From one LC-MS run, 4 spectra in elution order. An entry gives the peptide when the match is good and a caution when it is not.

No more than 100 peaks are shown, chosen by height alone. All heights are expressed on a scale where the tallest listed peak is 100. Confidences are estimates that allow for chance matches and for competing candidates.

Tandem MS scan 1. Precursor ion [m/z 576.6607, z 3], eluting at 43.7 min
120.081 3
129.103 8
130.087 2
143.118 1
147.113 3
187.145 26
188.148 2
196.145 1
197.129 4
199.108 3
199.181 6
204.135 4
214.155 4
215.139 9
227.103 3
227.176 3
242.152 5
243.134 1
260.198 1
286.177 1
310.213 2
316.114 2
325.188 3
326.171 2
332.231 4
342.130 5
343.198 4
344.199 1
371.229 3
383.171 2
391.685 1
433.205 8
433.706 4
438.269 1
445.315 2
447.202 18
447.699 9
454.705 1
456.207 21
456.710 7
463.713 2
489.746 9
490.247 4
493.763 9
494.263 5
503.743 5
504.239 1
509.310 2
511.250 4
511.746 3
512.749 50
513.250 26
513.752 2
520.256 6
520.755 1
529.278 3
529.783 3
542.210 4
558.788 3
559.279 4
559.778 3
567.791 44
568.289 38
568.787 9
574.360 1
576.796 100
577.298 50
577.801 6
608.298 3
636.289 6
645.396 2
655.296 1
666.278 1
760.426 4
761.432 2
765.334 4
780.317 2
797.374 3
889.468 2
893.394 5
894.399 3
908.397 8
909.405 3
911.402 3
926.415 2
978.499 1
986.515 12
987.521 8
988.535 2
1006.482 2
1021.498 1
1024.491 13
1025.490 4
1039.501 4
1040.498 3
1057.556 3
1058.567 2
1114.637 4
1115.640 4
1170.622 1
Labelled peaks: 147.113 y1 +K, 204.135 y2 +G, 332.231 y3 +K, 445.315 y4 +I, 574.360 y5 +E, 645.396 y6 +A, 760.426 y7 +D, 889.468 y8 +E, 986.515 y9 +P, 493.763 y9(2+), 1057.556 y10 +A, 529.278 y10(2+), 215.139 b2 +TL, 343.198 b3 +Q, 129.103 y1-H2O, 130.087 y1-NH3, 197.129 b2-H2O, 325.188 b3-H2O, 326.171 b3-NH3, 438.269 b4-H2O, 187.145 a2, 286.177 internal TLA, 316.114 internal EDA, 342.130 internal PED, 371.229 internal EIK, 542.210 internal PEDAE, 655.296 internal PEDAEI, 188.148 a2 13C, 344.199 b3 13C, 494.263 y9(2+) 13C, 529.783 y10(2+) 13C, 761.432 y7 13C, 987.521 y9 13C, 1058.567 y10 13C
First choice: TLQITLAPEDAEIKGK with an M+1 precursor - 99%
Calculated mass: 1725.9513 Da; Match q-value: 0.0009; Source protein: Elongation factor 2 (efbA, P15112); Neutral mass: 1726.960 Da (M+1 peak)

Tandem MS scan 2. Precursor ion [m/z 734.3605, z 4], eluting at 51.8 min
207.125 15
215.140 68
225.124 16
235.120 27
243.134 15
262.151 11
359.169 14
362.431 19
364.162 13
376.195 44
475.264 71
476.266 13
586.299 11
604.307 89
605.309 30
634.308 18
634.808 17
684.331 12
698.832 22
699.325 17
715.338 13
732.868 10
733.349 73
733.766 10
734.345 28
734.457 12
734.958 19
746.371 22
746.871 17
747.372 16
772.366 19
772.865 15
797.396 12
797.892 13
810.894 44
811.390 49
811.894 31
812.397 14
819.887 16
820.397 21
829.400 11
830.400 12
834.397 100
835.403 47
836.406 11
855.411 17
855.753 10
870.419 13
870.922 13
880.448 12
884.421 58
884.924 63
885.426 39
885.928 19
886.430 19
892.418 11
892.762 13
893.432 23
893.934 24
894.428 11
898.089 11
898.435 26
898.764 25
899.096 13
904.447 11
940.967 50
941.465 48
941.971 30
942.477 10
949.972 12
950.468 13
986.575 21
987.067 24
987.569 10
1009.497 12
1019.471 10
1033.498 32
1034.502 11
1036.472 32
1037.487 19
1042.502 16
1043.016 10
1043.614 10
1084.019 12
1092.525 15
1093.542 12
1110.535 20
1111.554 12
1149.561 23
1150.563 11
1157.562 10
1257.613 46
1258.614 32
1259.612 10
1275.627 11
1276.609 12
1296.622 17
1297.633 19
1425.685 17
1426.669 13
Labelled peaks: 262.151 y2 +SR, 376.195 y3 +N, 475.264 y4 +V, 604.307 y5 +E, 834.397 y7 +TE, 1036.472 y8 +W[+15.9949], 1149.561 y9 +L, 1296.622 y10 +F, 830.400 y13(2+) +PHE, 898.089 y22(3+), 243.134 b2 +EL, 1275.627 b11, 819.887 b14(2+) +PHE, 893.432 b15(2+) +F, 949.972 b16(2+) +L, 359.169 y3-NH3, 586.299 y5-H2O, 715.338 y6-H2O, 225.124 b2-H2O, 684.331 b6-H2O, 880.448 b8-H2O, 1009.497 b9-H2O, 1110.535 b10-H2O, 1257.613 b11-H2O, 746.371 b13-H2O(2+), 810.894 b14-H2O(2+), 811.390 b14-NH3(2+), 884.421 b15-H2O(2+), 940.967 b16-H2O(2+), 1042.502 b17-NH3(2+), 1092.525 b18-H2O(2+), 215.140 a2, 207.125 internal PH-CO, 235.120 internal PH, 364.162 internal PHE, 476.266 y4 13C, 605.309 y5 13C, 746.871 b13-H2O(2+) 13C, 747.372 b13-H2O(2+) 13C2, 811.894 b14-NH3(2+) 13C, 812.397 b14-NH3(2+) 13C2, 835.403 y7 13C, 836.406 y7 13C2, 884.924 b15-H2O(2+) 13C, 885.426 b15-H2O(2+) 13C2, 885.928 b15-H2O(2+) 13C3, 893.934 b15(2+) 13C, 894.428 b15(2+) 13C2, 941.465 b16-H2O(2+) 13C, 941.971 b16-H2O(2+) 13C2, 942.477 b16-H2O(2+) 13C3, 950.468 b16(2+) 13C, 1150.563 y9 13C, 1258.614 b11-H2O 13C, 1259.612 b11-H2O 13C2, 1297.633 y10 13C
First choice: ELESSRPVETFPHEFLW[+15.9949]TEEVNSR - 40%
Neutral mass: 2933.413 Da

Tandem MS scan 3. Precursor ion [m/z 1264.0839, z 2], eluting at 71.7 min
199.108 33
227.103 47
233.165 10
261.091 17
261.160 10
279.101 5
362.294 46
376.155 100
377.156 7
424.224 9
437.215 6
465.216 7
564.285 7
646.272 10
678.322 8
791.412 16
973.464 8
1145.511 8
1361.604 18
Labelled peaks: 279.101 y2 +EM, 376.155 y3 +P, 261.160 b2 +LF, 424.224 b3 +Y, 973.464 b7, 1145.511 b9 +GD, 1361.604 b11 +SE, 261.091 y2-H2O, 233.165 a2, 199.108 internal EP-CO, 227.103 internal EP, 465.216 internal PYGF, 564.285 internal PYGFV, 678.322 internal PYGFVN, 377.156 y3 13C
First choice: LFYYEKEGDSEPYGFVNLPEM - 90%
Calculated mass: 2526.1301 Da; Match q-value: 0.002; Source protein: PH domain-containing protein DDB_G0275795 (DDB_G0275795, Q1ZXL0); Neutral mass: 2526.153 Da; Termini: one end was not made by the enzyme

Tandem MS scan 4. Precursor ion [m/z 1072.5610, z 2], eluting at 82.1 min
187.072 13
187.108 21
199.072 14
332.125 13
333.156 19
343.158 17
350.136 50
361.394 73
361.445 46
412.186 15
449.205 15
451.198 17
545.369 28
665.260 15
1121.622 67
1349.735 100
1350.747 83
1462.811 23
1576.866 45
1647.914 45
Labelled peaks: 545.369 y4, 1121.622 y9, 1349.735 y11 +DI, 1462.811 y12 +I, 1576.866 y13 +N, 1647.914 y14 +A, 187.072 b2 +EG, 350.136 b3 +Y, 332.125 b3-H2O, 665.260 b6-NH3, 333.156 internal FAN, 449.205 internal FDK[+58.0055], 1350.747 y11 13C
First choice: EGYFANIDINSLFDK[+58.0055]VIK - 35%
Neutral mass: 2143.107 Da

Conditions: Origin (species): Dictyostelium discoideum. Proteolysis: trypsin. The instrument in this experiment was Q Exactive; ions were fragmented by HCD.